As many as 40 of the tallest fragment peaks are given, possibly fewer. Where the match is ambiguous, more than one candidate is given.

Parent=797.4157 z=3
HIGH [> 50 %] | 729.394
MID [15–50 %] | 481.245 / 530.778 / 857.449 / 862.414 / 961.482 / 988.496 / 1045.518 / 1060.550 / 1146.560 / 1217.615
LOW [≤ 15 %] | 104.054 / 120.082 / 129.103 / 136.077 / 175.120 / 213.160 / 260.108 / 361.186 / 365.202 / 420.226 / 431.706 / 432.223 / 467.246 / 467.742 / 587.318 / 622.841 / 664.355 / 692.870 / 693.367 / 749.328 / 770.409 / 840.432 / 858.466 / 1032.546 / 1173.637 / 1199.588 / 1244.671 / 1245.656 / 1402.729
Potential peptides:
1) SDNRFELVVLATGMQPSIAGER 99%
Mods: none
Calculated monoisotopic mass: 2389.2060 Da
Precursor error: +8.1 ppm
Bonds covered: 13 of 21
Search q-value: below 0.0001
From protein: Heterodisulfide reductase subunit A (C3Y92_17700, A0A4P6I4P8)
Residues the ladder does not order: S1-E6, P16-I18, G20-E21
What each peak is: 175.120 y1 +R, 361.186 y3 +GE, 432.223 y4 +A, 729.394 y7 +PSI, 365.202 y7^2+, 857.449 y8 +Q, 988.496 y9 +M, 1045.518 y10 +G, 1146.560 y11 +T, 1217.615 y12 +A, 749.328 b6, 862.414 b7 +L, 431.706 b7^2+, 961.482 b8 +V, 481.245 b8^2+, 1060.550 b9 +V, 530.778 b9^2+, 1173.637 b10 +L, 587.318 b10^2+, 1244.671 b11 +A, 622.841 b11^2+, 1402.729 b13 +TG, 840.432 y8-NH3, 420.226 y8-H2O^2+, 1199.588 y12-H2O, 664.355 b12-H2O^2+, 692.870 b13-H2O^2+, 693.367 b13-NH3^2+, 213.160 internal LV, 260.108 internal MQ, 104.054 immonium M, 120.082 immonium F

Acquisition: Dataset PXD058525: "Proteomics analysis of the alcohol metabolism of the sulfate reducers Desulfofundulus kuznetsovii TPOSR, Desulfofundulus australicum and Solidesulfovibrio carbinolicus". Sample conditions: material: cells; genotype: wild type; treatment: electron donor: ethanol; dose: 20 mM; medium: sulfate basal medium with cobalt and vitamin B12; time: mid-exponential phase. Digestion enzyme: trypsin. Recorded with HCD fragmentation (instrument: Orbitrap Exploris 480).